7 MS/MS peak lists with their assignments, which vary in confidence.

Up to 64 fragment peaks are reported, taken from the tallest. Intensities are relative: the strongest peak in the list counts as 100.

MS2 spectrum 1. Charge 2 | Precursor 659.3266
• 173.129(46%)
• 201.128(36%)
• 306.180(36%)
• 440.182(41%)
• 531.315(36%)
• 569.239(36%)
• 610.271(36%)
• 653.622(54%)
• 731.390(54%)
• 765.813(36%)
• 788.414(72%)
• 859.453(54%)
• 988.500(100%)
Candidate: SLEEAGAEVE(+57.02)VK [outside chance]
Matched peaks: a2 at 173.129 | y4 at 531.315 | y6 at 731.390 | y7 at 788.414 | y8 at 859.453 | y9 at 988.500

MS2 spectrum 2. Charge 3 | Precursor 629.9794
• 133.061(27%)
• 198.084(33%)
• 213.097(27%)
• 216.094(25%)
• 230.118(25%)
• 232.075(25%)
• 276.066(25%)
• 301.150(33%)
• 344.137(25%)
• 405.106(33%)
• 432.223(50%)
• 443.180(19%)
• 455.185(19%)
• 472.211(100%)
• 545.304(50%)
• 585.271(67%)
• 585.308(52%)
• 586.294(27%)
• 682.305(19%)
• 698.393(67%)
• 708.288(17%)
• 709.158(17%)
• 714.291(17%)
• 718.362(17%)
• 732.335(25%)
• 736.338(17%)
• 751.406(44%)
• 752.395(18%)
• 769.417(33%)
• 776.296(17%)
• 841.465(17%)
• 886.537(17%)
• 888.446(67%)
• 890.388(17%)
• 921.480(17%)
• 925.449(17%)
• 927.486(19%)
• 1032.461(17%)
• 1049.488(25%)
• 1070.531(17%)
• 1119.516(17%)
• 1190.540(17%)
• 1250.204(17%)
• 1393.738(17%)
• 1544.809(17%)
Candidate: (+57.02)-SAANAIIAAC(+57.02)DEVLNNGK [outside chance]
Matched peaks: b2-H2O at 198.084 | b2 at 216.094 | internal-AC(+57.02) at 232.075 | internal-C(+57.02)D at 276.066 | y3-NH3 at 301.150 | internal-C(+57.02)DE at 405.106 | y4 at 432.223 | b5-NH3 at 455.185 | b5 at 472.211 | y5 at 545.304 | b6 at 585.308 | b7 at 698.393 | b8-H2O at 751.406 | b8-NH3 at 752.395 | b8 at 769.417 | y8 at 888.446 | y10 at 1119.516 | y11 at 1190.540

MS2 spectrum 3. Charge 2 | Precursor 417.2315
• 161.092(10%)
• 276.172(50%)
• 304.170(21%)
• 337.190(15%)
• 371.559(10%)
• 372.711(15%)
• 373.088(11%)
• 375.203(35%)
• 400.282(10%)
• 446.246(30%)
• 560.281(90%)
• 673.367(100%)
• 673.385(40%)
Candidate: (+57.02)-FVAANLAA [favoured]
Matched peaks: y2 at 161.092 | a2 at 276.172 | b2 at 304.170 | b3 at 375.203 | b4 at 446.246 | b5 at 560.281 | b6 at 673.367

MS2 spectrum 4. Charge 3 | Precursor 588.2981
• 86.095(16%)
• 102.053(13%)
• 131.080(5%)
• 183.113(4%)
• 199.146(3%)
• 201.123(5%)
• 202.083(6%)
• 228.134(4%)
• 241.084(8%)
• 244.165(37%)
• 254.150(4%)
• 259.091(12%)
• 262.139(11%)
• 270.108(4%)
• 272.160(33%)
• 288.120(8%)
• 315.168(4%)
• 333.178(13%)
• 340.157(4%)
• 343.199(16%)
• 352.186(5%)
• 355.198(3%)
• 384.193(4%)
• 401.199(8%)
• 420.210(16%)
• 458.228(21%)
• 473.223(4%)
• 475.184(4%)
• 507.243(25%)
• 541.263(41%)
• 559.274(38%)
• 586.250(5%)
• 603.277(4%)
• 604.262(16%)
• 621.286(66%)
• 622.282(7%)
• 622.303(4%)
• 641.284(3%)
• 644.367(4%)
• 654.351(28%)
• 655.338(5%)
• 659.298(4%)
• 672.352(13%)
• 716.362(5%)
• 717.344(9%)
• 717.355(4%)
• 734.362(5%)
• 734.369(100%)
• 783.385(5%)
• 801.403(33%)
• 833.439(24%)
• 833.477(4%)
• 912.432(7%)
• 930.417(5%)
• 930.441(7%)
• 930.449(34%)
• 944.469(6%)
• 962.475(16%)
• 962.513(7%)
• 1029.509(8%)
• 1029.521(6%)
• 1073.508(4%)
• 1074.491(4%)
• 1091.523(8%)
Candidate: (+57.02)-TLADTLEEVLNSSADK [uncertain]
Matched peaks: L/I immonium at 86.095 | a1 at 131.080 | internal-NS at 202.083 | internal-LN at 228.134 | internal-EE-H2O at 241.084 | a2 at 244.165 | b2-H2O at 254.150 | internal-EE at 259.091 | y2 at 262.139 | internal-ADT-H2O at 270.108 | b2 at 272.160 | internal-ADT at 288.120 | y3-H2O at 315.168 | y3 at 333.178 | b3 at 343.199 | y4 at 420.210 | b4 at 458.228 | internal-TLEE at 473.223 | y5 at 507.243 | b5-H2O at 541.263 | b5 at 559.274 | y6-H2O at 603.277 | y6-NH3 at 604.262 | y6 at 621.286 | a6 at 644.367 | b6-H2O at 654.351 | b6 at 672.352 | y7-H2O at 716.362 | y7-NH3 at 717.344 | y7 at 734.369 | b7-H2O at 783.385 | b7 at 801.403 | y8 at 833.439 | b8-H2O at 912.432 | b8 at 930.441 | y9-H2O at 944.469 | y9 at 962.475 | b9 at 1029.509 | y10-H2O at 1073.508 | y10-NH3 at 1074.491 | y10 at 1091.523

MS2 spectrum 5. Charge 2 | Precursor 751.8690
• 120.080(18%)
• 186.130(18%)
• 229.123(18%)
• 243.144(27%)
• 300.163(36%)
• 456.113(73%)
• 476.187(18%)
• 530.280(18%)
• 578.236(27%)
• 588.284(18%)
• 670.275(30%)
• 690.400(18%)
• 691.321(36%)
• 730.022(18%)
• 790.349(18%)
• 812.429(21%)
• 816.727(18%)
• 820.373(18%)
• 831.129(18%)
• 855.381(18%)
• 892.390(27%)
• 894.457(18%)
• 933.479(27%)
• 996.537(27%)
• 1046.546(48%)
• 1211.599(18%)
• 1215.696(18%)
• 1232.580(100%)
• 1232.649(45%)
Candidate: (+57.02)-NVGEILELAGC(+57.02)DR [favoured]
Matched peaks: a2 at 243.144 | a3 at 300.163 | y5 at 578.236 | y10++ at 588.284 | y6 at 691.321 | b7 at 812.429 | y7 at 820.373 | b9 at 996.537 | y9 at 1046.546 | y11 at 1232.580

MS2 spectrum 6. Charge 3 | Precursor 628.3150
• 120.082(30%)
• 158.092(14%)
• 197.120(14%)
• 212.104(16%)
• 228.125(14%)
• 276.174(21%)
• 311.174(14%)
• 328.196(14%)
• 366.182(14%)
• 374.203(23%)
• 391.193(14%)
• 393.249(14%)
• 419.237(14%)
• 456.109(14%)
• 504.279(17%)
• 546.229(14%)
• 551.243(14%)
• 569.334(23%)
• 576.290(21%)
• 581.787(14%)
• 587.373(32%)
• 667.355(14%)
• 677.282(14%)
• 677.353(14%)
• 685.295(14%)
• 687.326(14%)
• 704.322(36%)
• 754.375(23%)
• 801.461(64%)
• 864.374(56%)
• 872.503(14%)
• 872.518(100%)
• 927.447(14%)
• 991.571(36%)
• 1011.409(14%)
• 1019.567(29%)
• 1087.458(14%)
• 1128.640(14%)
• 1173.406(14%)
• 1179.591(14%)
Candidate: none found

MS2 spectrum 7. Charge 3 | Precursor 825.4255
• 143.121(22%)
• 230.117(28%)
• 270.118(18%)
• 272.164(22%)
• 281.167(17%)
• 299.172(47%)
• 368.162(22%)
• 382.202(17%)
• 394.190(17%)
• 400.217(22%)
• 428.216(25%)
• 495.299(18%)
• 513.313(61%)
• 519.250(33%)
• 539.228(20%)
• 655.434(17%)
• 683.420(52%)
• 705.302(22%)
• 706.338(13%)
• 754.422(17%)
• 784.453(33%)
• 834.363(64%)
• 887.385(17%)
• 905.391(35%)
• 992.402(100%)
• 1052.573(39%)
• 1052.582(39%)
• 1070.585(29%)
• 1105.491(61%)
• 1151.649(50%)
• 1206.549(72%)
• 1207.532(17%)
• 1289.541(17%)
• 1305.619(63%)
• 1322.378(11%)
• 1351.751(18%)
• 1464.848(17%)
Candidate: (+57.02)-LQTLGLTQGTVVTLSAEGEDEQK [favoured]
Matched peaks: a1 at 143.121 | b2 at 299.172 | b3-H2O at 382.202 | b3 at 400.217 | b4-H2O at 495.299 | b4 at 513.313 | y4 at 519.250 | b6 at 683.420 | y6 at 705.302 | b7 at 784.453 | y7 at 834.363 | y8-H2O at 887.385 | y8 at 905.391 | y9 at 992.402 | b10-H2O at 1052.573 | b10 at 1070.585 | y10 at 1105.491 | b11-H2O at 1151.649 | y11 at 1206.549 | y12 at 1305.619 | b13-H2O at 1351.751 | b14-H2O at 1464.848

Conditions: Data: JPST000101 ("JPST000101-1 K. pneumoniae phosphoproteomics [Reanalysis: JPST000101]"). Biological source: Klebsiella pneumoniae. Digest: trypsin. MS instrument: TripleTOF 5600.